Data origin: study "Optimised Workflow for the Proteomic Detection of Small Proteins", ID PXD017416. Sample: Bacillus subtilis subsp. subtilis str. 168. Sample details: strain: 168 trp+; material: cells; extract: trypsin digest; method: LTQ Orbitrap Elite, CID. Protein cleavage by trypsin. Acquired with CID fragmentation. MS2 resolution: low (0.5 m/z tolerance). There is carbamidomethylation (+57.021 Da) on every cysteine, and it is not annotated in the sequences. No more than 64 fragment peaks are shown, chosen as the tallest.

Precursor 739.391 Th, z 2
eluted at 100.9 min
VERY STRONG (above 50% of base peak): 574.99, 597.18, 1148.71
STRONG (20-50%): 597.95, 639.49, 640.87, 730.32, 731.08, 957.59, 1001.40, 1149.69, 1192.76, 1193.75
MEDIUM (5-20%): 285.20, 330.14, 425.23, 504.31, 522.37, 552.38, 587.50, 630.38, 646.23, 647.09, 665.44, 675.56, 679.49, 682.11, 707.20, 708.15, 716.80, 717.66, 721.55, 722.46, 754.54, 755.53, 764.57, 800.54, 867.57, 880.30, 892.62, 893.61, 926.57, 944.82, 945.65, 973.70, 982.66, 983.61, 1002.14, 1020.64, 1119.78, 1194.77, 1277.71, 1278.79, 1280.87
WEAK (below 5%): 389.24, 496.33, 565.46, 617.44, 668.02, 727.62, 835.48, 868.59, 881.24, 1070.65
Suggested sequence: SLEPSAEVLYELK
How sure: 98%
Modifications: none; Calculated monoisotopic mass: 1476.7712 Da; Explained intensity: 34%; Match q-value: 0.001; Protein: Uncharacterized protein YaaL (yaaL, P37533); Location: 38-50; Observed mass: 1476.767 Da; Order not shown by the fragments: S1-L2, P4-E7, E11-K13
Ion assignments:
m/z 389.24: y3 +ELK
m/z 552.38: y4 +Y
m/z 665.44: y5 +L
m/z 764.57: y6 +V
m/z 1148.71: y10
m/z 574.99: y10²⁺
m/z 1277.71: y11 +E
m/z 639.49: y11²⁺
m/z 330.14: b3 +SLE
m/z 926.57: b9
m/z 630.38: y11-H2O²⁺
m/z 496.33: b5-H2O
m/z 730.32: precursor-H2O²⁺
m/z 1149.69: y10 isotope
m/z 1278.79: y11 isotope